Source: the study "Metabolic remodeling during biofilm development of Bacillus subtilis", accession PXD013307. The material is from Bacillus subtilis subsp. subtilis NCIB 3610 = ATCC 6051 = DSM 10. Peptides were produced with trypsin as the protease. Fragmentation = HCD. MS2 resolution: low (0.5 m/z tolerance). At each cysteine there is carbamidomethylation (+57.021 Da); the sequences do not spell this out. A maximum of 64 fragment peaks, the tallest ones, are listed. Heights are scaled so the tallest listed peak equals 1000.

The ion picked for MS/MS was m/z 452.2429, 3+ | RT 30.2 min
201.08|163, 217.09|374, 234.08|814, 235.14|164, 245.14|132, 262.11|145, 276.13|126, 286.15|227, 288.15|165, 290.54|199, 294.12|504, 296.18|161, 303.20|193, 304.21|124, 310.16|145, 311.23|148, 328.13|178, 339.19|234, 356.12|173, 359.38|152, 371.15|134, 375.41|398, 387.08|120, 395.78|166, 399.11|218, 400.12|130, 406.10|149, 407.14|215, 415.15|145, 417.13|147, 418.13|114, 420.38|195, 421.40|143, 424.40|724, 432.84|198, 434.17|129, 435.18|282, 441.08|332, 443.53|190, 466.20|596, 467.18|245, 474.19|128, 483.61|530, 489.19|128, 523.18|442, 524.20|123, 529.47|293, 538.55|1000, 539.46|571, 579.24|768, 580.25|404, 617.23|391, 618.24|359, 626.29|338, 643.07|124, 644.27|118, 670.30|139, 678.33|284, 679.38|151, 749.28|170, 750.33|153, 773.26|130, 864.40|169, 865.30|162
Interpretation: NFQTDAVLYKR
Confidence in the match: high, 99%
Mods: none
Chemical formula: C61H95N17O18
Error: +2.0 ppm
Source protein: Cytochrome c biogenesis protein ResB (resB, P35161)
Location: 294-304
Species: Bacillus subtilis
Neutral mass: 1353.707 Da
Interpreted peaks:
201.08|163 = ?, 217.09|374 = ?, 234.08|814 = a2, 235.14|164 = ?, 245.14|132 = ?, 262.11|145 = b2, 276.13|126 = ?, 286.15|227 = y2-NH3, 288.15|165 = ?, 290.54|199 = ?, 294.12|504 = ?, 296.18|161 = ?, 303.20|193 = y2, 304.21|124 = ?, 310.16|145 = ?, 311.23|148 = ?, 328.13|178 = ?, 339.19|234 = b6++, 356.12|173 = ?, 359.38|152 = ?, 371.15|134 = ?, 375.41|398 = y6++, 387.08|120 = ?, 395.78|166 = ?, 399.11|218 = ?, 400.12|130 = ?, 406.10|149 = ?, 407.14|215 = ?, 415.15|145 = ?, 417.13|147 = ?, 418.13|114 = ?, 420.38|195 = ?, 421.40|143 = ?, 424.40|724 = ?, 432.84|198 = y7++, 434.17|129 = ?, 435.18|282 = ?, 441.08|332 = ?, 443.53|190 = ?, 466.20|596 = y3, 467.18|245 = y3 isotope, 474.19|128 = ?, 483.61|530 = y8++, 489.19|128 = ?, 523.18|442 = ?, 524.20|123 = ?, 529.47|293 = ?, 538.55|1000 = ?, 539.46|571 = ?, 579.24|768 = y4, 580.25|404 = ?, 617.23|391 = ?, 618.24|359 = ?, 626.29|338 = ?, 643.07|124 = ?, 644.27|118 = ?, 670.30|139 = ?, 678.33|284 = y5, 679.38|151 = y5 isotope, 749.28|170 = y6, 750.33|153 = ?, 773.26|130 = ?, 864.40|169 = y7, 865.30|162 = ?